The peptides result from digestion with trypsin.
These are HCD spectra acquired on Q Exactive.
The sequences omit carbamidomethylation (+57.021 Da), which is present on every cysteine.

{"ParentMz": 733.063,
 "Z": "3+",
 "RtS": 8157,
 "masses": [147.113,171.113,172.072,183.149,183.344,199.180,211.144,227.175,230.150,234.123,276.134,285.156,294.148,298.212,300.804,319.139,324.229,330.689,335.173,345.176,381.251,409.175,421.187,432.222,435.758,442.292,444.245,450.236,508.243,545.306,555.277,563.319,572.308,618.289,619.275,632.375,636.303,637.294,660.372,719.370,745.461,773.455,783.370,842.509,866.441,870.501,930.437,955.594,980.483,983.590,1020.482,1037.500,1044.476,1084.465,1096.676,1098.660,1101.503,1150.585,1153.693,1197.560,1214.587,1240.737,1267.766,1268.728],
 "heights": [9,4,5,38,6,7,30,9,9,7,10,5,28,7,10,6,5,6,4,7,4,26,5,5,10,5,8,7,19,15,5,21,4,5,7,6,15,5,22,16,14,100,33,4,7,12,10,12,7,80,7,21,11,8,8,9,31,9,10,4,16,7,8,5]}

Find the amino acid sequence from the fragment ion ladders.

In neutral form, the 3+ precursor at m/z 733.063 has a mass of 2196.167 Da.

y ions in order from the C-terminus, measured from water plus a proton (19.018):
y1 147.113: +128.095 = K
y2 294.148: +147.035 = M(+15.99)
y3 409.175: +115.027 = D
y4 508.243: +99.068 = V
y5 636.303: +128.060 = Q
y6 783.370: +147.067 = F
y7 930.437: +147.067 = F
y8 1044.476: +114.039 = N
y9 1101.503: +57.027 = G
y10 1214.587: +113.084 = L/I
The last y ion falls 982.59 short of MH+, which corresponds to an unread stretch

b series (read from the N-terminus; start 1.007, a proton):
b2 211.144: +210.137 = a gap, perhaps L/I + P
b ion 563.319: +352.175 = an unread stretch
b ion 660.372: +97.053 = P
b ion 773.455: +113.083 = L/I
b ion 870.501: +97.046 = P
b ion 983.590: +113.089 = L/I
b ion 1096.676: +113.086 = L/I
b ion 1153.693: +57.017 = G

The steps fix (210.137 Da)(352.175 Da)PLPLLGNFFQVDM(ox)K, where a mass stands for residues that they leave open. I and L are not distinguished.

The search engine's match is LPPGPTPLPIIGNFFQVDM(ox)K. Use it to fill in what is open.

210.137: LP, 210.137 by calculation
352.175: PGPT, 352.175 by calculation
Its calculated mass is 2196.165 Da, and the precursor gives 2196.167.

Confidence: very likely
What each peak is:
ion	m/z
y1	147.113
internal-IG	171.113
internal-GN	172.072
a2	183.149
internal-II-28	199.180
b2	211.144
internal-II	227.175
y2-64	230.150
internal-FQ	276.134
internal-IGN	285.156
y2	294.148
internal-GNF	319.139
internal-LPI	324.229
y3-64	345.176
internal-PIIG	381.251
y3	409.175
internal-IGNF	432.222
y4-64	444.245
internal-PPGPT	450.236
y4	508.243
b6-18	545.306
b6	563.319
y5-18	618.289
y5-17	619.275
a7	632.375
y5	636.303
b7	660.372
y6-64	719.370
a8	745.461
b8	773.455
y6	783.370
a9	842.509
y7-64	866.441
b9	870.501
y7	930.437
a10	955.594
y8-64	980.483
b10	983.590
y9-64	1037.500
y8	1044.476
b11	1096.676
y9	1101.503
y10-64	1150.585
b12	1153.693
y10-17	1197.560
y10	1214.587